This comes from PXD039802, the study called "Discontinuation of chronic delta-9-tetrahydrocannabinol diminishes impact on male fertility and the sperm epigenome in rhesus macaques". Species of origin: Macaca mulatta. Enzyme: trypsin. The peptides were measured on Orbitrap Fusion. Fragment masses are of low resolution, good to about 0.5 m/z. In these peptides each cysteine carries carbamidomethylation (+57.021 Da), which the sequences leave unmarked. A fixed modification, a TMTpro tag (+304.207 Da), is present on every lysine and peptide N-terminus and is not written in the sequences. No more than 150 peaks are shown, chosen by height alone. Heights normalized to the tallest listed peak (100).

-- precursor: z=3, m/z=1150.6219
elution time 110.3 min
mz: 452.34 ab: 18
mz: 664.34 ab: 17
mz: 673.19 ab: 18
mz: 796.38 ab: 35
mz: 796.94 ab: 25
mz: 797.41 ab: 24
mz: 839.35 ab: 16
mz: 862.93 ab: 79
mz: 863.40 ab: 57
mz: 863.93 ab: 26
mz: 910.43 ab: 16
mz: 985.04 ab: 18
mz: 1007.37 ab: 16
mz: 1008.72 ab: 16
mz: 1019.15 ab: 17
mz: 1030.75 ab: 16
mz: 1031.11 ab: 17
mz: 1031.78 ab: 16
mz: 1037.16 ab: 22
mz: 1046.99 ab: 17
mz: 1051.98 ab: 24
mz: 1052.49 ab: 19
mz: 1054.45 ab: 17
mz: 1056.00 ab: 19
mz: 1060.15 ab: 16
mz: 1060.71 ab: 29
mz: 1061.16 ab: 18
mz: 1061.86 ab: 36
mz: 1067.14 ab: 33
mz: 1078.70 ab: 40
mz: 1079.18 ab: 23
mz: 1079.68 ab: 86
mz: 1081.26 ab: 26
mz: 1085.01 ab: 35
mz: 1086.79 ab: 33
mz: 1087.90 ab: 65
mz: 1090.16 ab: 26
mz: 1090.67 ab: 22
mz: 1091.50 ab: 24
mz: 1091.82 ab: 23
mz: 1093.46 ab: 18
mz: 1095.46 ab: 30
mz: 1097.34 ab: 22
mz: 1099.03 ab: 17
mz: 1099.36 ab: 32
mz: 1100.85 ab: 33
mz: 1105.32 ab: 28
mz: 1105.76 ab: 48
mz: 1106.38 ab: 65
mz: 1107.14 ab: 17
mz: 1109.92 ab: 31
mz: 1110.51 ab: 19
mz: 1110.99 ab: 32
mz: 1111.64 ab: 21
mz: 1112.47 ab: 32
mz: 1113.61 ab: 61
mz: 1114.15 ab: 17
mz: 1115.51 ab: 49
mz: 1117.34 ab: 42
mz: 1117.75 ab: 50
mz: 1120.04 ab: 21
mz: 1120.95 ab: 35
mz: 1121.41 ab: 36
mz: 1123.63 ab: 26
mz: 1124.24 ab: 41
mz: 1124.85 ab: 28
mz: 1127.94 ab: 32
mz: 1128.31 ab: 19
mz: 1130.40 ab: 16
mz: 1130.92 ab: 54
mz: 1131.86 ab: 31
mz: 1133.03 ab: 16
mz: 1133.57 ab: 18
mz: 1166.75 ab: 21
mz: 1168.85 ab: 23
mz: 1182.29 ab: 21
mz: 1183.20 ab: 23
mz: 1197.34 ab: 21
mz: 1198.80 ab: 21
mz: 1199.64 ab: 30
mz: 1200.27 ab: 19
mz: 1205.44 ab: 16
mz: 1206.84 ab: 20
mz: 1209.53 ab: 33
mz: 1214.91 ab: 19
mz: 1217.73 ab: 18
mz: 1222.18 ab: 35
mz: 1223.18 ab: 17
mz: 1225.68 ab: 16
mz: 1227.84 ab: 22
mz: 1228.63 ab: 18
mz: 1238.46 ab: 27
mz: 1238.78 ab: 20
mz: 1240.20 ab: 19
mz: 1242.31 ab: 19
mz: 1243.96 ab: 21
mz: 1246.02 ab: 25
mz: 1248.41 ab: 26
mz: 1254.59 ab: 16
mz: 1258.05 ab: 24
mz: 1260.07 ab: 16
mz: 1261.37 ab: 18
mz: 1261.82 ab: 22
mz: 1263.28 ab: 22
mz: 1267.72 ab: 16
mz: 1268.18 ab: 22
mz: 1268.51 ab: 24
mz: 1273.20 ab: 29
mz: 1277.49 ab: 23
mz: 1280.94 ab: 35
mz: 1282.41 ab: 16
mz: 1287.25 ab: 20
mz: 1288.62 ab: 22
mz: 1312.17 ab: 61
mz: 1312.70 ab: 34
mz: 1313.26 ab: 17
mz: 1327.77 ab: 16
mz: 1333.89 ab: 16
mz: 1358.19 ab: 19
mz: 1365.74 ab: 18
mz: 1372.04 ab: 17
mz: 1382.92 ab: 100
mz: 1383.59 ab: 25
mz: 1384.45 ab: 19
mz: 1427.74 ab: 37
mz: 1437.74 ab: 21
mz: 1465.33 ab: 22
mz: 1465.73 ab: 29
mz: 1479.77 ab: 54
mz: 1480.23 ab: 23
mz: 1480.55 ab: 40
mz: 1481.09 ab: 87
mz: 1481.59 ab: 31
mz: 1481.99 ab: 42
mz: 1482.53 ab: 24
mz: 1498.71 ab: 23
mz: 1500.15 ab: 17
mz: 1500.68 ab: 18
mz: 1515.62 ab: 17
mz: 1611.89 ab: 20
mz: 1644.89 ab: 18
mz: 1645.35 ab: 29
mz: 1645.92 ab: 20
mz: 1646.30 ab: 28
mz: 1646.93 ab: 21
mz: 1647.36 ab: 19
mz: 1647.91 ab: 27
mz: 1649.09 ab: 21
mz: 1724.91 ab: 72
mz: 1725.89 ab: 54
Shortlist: {"FCALNWEEQSAVVLATVDNDKK": "moderate"}
Fragment matches:
- y15^2, 1113.61
- y7, 1427.74
- b4, 796.38
- b17^2 or y4, 1112.47
- y8, 1498.71
- y5, 1227.84
- y9, 1611.89
- b1, 452.34
- y21^2 or b21^2, 1500.15
- y18^2, 1327.77
- b7, 1225.68
- b5, 910.43